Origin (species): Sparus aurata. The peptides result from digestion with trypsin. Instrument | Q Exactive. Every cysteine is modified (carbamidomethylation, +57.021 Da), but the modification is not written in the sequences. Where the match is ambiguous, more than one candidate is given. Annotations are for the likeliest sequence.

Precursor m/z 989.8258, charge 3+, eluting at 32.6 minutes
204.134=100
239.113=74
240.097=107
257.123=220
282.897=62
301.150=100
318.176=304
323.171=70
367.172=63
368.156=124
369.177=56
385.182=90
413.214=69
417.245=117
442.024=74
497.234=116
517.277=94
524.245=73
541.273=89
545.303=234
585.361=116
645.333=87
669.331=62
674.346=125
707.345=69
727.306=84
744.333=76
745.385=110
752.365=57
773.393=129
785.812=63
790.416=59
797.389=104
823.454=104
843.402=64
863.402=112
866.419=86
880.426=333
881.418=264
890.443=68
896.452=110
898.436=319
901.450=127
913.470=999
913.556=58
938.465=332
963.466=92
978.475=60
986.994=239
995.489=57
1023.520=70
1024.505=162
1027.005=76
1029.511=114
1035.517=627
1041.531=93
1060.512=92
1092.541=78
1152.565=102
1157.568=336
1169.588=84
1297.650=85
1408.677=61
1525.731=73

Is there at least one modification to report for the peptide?
Negative.

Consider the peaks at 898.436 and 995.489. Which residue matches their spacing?
The spacing of 97.053 matches proline (P), whose residue mass is 97.053.

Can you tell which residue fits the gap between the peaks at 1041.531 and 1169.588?
The separation is 128.057, consistent with glutamine (Q) at residue mass 128.059.

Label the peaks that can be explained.
204.134 y2, 257.123 int(QQ), 301.150 y3-NH3, 318.176 y3, 323.171 int(PPQ), 369.177 int(PAAE), 385.182 int(QQQ), 413.214 b4, 417.245 y4, 497.234 int(PAAEGA), 517.277 int(PPPPQ), 524.245 b5-NH3, 541.273 b5, 545.303 y6, 645.333 int(PPPPQQ), 669.331 b6, 674.346 y7, 707.345 int(PPQQQQ), 745.385 y8, 797.389 b7, 880.426 b8-H2O, 881.418 b8-NH3, 896.452 y10-NH3, 898.436 b8, 913.470 y10, 938.465 y18(2+), 986.994 y19(2+), 995.489 b9, 1023.520 y11-H2O, 1024.505 y11-NH3, 1027.005 y20-NH3(2+), 1035.517 y20(2+), 1041.531 y11, 1092.541 b10, 1152.565 y12-NH3, 1169.588 y12, 1297.650 y13, 1408.677 y14-NH3, 1525.731 b14-NH3

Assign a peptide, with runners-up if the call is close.
VGQQQQQTPPPPQQQQQQPAAEGAVNGK
Match confidence: firm

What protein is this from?
Heterogeneous nuclear ribonucleoprotein M (HNRNPM, A0A671YYM3), residues 12 to 39.

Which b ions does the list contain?
b4, b5, b6, b7, b8, b9 and b10.

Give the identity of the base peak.
That's y10 at m/z 913.470, in other words the last 10 residues (PAAEGAVNGK), charge 1+.